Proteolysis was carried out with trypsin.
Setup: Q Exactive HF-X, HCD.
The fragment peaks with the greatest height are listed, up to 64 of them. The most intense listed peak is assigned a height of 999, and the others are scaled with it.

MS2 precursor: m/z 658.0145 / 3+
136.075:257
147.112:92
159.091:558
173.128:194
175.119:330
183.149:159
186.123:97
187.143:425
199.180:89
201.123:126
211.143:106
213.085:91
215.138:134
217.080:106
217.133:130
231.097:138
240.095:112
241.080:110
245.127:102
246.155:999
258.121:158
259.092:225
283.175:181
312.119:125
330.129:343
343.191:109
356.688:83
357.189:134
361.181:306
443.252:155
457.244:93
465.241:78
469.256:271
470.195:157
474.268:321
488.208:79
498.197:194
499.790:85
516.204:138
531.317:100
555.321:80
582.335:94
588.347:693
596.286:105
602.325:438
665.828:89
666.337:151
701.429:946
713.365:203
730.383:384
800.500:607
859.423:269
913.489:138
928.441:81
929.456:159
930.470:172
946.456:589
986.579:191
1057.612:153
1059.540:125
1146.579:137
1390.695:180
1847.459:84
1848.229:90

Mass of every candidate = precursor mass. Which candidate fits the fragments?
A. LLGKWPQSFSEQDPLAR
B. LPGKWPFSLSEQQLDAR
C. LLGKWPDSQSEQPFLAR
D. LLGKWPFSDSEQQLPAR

Option B.

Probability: 99%
Peak labels:
159.091,immonium W
173.128,int(SL-CO)
175.119,y1
183.149,a2
186.123,int(GK)
201.123,int(SL)
211.143,b2
217.080,int(SE)
217.133,int(PF-CO)
245.127,int(PF)
246.155,y2
283.175,int(PGK)
356.688,y6-H2O++
361.181,y3
457.244,b8++
469.256,int(PGKW)
474.268,y4
582.335,b5
602.325,y5
713.365,y6-NH3
730.383,y6
859.423,y7
913.489,b8
928.441,y8-H2O
946.456,y8
1059.540,y9
1146.579,y10
1390.695,y12